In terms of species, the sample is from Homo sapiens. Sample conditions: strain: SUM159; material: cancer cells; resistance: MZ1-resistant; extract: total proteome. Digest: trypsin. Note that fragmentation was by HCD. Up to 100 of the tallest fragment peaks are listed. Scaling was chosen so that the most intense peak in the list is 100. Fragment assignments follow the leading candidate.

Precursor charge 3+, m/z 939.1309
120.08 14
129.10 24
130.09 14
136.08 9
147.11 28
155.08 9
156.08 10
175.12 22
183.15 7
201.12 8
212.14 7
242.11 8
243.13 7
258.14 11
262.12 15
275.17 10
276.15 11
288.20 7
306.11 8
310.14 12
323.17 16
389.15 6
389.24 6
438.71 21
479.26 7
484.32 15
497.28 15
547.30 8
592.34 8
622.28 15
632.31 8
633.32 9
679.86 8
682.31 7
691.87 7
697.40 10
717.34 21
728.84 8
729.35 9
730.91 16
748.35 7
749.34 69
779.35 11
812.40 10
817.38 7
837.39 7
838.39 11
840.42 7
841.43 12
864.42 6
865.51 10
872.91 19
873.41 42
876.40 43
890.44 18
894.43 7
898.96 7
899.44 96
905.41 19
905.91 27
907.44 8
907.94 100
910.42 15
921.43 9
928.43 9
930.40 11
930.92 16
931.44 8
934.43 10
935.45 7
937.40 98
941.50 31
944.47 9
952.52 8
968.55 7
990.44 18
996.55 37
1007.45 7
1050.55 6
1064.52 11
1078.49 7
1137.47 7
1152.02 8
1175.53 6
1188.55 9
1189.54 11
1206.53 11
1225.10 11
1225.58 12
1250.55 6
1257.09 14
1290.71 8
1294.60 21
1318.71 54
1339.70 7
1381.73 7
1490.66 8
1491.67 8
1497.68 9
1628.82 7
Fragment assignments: y1 (156.08) | PPD internal (310.14) | PPQ internal (323.17) | y8(2+) (438.71) | b11(2+) (547.30) | PPDPSQ internal (622.28) | PPQPPD internal (632.31) | y6 (682.31) | b7 (697.40) | y14-CH4SO(2+) (717.34) | y14(2+) (749.34) | y7 (779.35) | y8-CH4SO (812.40) | y8 (876.40) | y17(2+) (910.42) | a10 (968.55) | b10 (996.55) | y11 (1188.55) | y11 iso1 (1189.54) | a13 (1290.71) | b13 (1318.71) | y14 (1497.68)
Putative peptide: RATLGPTPTTPPQPPDPSQPPPGPM(+15.99)QH (0.90)
Molecular formula: C123H191N35O39S | Mass error: -1.8 ppm | Bond coverage: 9 of 26 | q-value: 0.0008 | Protein: E3 ubiquitin-protein ligase PPP1R11 (PPP1R11, O60927) | Position in protein: 100-126